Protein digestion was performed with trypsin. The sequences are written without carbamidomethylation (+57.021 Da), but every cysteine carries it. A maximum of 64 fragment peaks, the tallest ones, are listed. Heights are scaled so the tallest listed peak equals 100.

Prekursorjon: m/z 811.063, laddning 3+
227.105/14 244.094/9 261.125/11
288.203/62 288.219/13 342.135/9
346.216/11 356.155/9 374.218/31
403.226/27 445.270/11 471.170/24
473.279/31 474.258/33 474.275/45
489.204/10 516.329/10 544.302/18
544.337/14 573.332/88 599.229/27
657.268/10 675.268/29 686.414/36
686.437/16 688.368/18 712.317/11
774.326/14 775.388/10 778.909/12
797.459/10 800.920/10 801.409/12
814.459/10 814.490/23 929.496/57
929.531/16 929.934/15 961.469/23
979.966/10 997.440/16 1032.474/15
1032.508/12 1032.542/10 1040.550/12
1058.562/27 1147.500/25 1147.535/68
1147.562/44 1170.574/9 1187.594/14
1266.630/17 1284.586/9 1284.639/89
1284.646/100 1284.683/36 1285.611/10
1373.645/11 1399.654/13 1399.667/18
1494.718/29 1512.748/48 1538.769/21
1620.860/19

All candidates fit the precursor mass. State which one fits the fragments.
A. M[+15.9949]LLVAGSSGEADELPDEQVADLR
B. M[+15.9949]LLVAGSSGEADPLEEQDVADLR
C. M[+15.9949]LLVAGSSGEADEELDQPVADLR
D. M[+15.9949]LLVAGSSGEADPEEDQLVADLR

M[+15.9949]LLVAGSSGEADPEEDQLVADLR, option D. b and y ions matched in the spectrum: 15 for A, 16 for B, 15 for C and 21 for D.

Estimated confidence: 99%
Identified fragments: int(PE) 227.105, int(DQ) 244.094, b2 261.125, y2 288.203, a3 346.216, b3 374.218, y3 403.226, int(DPEE) 471.170, b4 473.279, y4 474.275, y5 573.332, int(PEEDQ) 599.229, y6 686.414, b7 688.368, int(PEEDQL) 712.317, b8 775.388, y7-NH3 797.459, y7 814.490, y8 929.496, b10 961.469, y19++ 979.966, b11 1032.508, y9-H2O 1040.550, y9 1058.562, b12 1147.535, y10-NH3 1170.574, y10 1187.594, y11-H2O 1266.630, y11 1284.646, b14 1373.645, y12 1399.667